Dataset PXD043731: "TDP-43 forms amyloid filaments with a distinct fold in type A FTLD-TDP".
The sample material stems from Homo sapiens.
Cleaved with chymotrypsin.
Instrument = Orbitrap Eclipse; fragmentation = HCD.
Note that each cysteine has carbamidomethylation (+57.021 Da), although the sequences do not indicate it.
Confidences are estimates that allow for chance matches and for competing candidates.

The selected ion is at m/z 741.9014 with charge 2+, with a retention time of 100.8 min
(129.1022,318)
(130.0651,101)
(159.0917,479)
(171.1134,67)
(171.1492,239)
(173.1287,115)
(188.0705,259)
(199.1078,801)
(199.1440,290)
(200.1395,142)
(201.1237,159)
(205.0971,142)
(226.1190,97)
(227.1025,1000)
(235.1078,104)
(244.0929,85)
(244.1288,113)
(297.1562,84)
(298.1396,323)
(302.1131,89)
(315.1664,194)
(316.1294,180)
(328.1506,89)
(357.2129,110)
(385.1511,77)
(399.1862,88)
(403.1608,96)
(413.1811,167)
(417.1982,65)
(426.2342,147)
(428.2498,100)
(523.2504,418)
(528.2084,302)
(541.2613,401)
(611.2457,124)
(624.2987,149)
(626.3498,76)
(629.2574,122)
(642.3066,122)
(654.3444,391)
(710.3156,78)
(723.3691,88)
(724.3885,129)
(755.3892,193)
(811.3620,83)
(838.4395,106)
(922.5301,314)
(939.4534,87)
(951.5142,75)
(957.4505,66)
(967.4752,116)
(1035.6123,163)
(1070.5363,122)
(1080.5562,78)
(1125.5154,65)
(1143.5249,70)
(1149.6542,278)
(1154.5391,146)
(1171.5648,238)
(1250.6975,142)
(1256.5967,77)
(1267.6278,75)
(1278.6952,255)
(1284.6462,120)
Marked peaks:
159.0917,W immonium
171.1492,a2
199.1440,b2
205.0971,y1
316.1294,y2-H2O
724.3885,internal PREIDL
922.5301,b8
1035.6123,b9
1149.6542,b10
1154.5391,y9-NH3
1171.5648,y9
1250.6975,a11
1267.6278,y10-NH3
1278.6952,b11
1284.6462,y10
Leading candidate: VVLPREIDLNEW [99%]
PTMs: none
Theoretical neutral mass: 1481.7878 Da
Intensity explained: 28%
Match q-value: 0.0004
Protein's organism: Homo sapiens
Observed mass: 1481.788 Da